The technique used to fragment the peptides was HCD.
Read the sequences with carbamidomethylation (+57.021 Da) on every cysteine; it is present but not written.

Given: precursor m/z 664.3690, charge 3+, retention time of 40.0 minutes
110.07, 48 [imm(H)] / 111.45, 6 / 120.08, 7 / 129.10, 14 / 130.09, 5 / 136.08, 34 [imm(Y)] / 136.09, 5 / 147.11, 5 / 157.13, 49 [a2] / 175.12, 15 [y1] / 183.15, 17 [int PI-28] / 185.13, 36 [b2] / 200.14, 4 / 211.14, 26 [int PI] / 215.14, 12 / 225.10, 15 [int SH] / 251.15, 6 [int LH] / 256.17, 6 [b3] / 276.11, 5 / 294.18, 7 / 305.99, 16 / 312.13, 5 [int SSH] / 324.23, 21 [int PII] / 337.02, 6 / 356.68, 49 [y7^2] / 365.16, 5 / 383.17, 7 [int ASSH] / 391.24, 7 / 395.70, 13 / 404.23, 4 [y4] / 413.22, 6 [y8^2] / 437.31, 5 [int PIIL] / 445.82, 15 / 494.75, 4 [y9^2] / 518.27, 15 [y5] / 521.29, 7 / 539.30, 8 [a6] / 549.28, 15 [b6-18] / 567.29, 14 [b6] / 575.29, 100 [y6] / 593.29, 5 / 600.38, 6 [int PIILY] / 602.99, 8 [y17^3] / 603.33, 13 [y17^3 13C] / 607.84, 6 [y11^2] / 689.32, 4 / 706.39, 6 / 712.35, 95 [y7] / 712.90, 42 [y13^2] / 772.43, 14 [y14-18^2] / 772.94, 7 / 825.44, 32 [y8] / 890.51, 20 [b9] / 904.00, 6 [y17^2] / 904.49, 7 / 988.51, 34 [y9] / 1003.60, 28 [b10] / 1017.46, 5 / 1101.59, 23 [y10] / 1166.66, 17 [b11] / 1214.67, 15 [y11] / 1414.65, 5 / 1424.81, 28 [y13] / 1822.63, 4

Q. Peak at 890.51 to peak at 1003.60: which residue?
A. Observed 113.09, residue mass 113.08, matched to leucine or isoleucine (L/I).

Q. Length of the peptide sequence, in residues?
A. Peptide length = 19 residues.

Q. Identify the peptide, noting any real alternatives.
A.
1. ALASSHPIILYLHGNAGTR [99%]